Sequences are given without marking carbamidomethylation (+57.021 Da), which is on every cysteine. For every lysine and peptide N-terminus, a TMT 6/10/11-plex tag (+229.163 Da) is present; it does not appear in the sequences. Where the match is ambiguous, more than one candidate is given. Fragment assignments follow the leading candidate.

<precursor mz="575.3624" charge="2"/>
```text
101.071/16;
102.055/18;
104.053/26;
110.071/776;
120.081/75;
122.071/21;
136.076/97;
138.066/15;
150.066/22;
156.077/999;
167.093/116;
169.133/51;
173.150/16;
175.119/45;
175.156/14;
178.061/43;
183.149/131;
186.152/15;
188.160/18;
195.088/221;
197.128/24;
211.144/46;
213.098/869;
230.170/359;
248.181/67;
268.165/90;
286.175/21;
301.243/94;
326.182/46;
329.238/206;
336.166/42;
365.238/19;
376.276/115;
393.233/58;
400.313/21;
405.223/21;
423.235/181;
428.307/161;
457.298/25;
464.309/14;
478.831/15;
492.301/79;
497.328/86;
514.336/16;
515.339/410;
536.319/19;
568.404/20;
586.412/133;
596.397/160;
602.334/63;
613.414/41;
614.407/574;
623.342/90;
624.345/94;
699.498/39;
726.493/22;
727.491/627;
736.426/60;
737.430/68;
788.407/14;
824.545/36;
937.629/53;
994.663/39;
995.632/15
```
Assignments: y1 +H at 156.08, y2 +G at 213.10, y3 +I at 326.18, y4 +P at 423.24, y5 +L at 536.32, b1 +V at 329.24, b2 +V at 428.31, b3 +S at 515.34, b4 +V at 614.41, b5 +L at 727.49, b6 +P at 824.55, b7 +I at 937.63, y1-H2O at 138.07, y2-H2O at 195.09, y4-H2O at 405.22, b3-H2O at 497.33, b4-H2O at 596.40, a1 at 301.24, a2 at 400.31, a4 at 586.41, a5 at 699.50, internal-LP-CO at 183.15, internal-LP at 211.14, internal-PIG at 268.17, internal-VSV at 286.18, Imm-H at 110.07, whole tag at 230.17
Ranking:
  VVSVLPIGH (confidence 99%)
Modified residues: only the fixed ones; Formula: C51[13C]4H93N12[15N]O13; Intensity explained: 80%; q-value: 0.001

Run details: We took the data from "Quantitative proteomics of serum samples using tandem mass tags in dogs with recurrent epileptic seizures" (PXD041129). The sample was sourced from Canis lupus. Sample details: material: serum. Proteins were digested with trypsin. Tandem mass spectra were obtained on Q Exactive.